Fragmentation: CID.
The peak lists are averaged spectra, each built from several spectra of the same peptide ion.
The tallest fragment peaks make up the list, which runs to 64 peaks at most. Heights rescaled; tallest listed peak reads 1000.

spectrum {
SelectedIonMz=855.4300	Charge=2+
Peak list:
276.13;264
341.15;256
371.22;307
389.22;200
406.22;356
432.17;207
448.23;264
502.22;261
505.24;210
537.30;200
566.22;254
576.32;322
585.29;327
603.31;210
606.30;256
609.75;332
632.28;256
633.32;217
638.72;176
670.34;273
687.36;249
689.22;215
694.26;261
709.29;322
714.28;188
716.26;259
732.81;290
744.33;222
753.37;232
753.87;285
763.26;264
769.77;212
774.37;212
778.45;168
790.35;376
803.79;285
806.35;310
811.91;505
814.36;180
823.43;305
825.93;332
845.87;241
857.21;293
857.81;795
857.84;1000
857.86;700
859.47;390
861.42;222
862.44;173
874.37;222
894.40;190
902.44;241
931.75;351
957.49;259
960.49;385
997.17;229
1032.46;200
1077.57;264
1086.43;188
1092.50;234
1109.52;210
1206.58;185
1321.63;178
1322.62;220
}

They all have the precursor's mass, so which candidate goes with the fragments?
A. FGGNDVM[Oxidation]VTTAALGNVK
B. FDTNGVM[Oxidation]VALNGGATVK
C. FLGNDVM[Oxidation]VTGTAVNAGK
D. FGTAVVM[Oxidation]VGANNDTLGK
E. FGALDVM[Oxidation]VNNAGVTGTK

Candidate E, FGALDVM[Oxidation]VNNAGVTGTK. Matched b and y ions per candidate: 2 for A, 0 for B, 2 for C, 1 for D and 9 for E.

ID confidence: confident, 99%
Fragment matches:
276.13	b3+
389.22	b4+
406.22	y4+
585.29	b6-H2O+
603.31	b6+
633.32	y7+
753.37	y15++
753.87	y15++ isotope
861.42	y9+
862.44	y9+ isotope
960.49	y10+
1206.58	y12+
1321.63	y13+
1322.62	y13+ isotope